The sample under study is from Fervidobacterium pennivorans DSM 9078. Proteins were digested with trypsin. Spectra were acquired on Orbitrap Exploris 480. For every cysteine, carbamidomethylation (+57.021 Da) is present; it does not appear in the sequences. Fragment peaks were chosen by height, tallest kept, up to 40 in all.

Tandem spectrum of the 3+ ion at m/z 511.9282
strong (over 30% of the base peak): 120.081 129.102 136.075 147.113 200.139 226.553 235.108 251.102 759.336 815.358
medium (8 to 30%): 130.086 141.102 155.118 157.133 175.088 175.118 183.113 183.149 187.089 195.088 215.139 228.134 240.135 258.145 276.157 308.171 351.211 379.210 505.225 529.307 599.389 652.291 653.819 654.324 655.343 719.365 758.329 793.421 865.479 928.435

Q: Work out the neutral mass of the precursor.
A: 1532.763 Da, the result of (m/z minus 1.00728) times 3.

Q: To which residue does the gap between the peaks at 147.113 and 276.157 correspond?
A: A residue mass of 129.043, that of glutamate (E), matches the observed gap of 129.044.

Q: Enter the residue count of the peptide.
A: A total of 14 residues.

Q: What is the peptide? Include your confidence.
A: NIALGHIYFGGDEK [very high]

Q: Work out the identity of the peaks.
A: 147.113 y1; 276.157 y2; 505.225 y5; 652.291 y6; 815.358 y7; 928.435 y8; 653.819 y12++; 228.134 b2; 129.102 y1-H2O; 130.086 y1-NH3; 258.145 y2-H2O; 187.089 y3-H2O++; 351.211 b7-H2O++; 200.139 a2; 195.088 int GH; 308.171 int LGH; 379.210 int ALGH; 120.081 imm. F; 136.075 imm. Y; 654.324 y12++ iso1

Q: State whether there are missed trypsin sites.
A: None were missed.

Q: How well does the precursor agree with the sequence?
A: The calculated m/z comes out at 511.9281, for an error of +0.3 ppm.